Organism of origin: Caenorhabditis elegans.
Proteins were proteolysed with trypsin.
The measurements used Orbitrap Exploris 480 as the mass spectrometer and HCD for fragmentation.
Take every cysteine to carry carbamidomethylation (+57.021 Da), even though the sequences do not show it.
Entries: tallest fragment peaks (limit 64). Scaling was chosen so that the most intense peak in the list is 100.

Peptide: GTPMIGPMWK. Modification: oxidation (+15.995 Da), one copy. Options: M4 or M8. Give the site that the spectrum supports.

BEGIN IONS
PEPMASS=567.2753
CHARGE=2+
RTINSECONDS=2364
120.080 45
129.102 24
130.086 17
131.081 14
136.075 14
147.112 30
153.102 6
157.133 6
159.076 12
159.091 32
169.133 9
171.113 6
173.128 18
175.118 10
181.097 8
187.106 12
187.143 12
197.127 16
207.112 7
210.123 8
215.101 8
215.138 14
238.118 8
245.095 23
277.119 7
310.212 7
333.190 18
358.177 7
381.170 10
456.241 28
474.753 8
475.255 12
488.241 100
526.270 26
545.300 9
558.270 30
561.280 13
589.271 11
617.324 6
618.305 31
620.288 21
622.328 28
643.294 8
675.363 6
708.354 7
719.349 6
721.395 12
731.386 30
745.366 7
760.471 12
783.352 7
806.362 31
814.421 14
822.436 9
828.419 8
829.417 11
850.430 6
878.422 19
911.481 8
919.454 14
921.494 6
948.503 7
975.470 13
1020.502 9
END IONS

Result: site M4, GTPM[Oxidation]IGPMWK. The observation of y4+ at 561.280, y5+ at 618.305 and y6+ at 731.386 is consistent with M4 and inconsistent with M8.

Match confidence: 99%
Peak identities: y1+ (147.112) | y2+ (333.190) | y4+ (561.280) | y5+ (618.305) | y6+ (731.386) | y7+ (878.422) | y8+ (975.470) | y8++ (488.241) | b2+ (159.076) | y1-H2O+ (129.102) | y1-NH3+ (130.086) | y7-CH4SO+ (814.421) | y8-CH4SO+ (911.481) | y8-CH4SO++ (456.241) | b3-H2O+ (238.118) | b8-H2O+ (783.352) | a2+ (131.081) | precursor-H2O++ (558.270) | PM[Oxidation]I internal (358.177) | PM[Oxidation]IGPM internal (643.294) | imm(W) (159.091)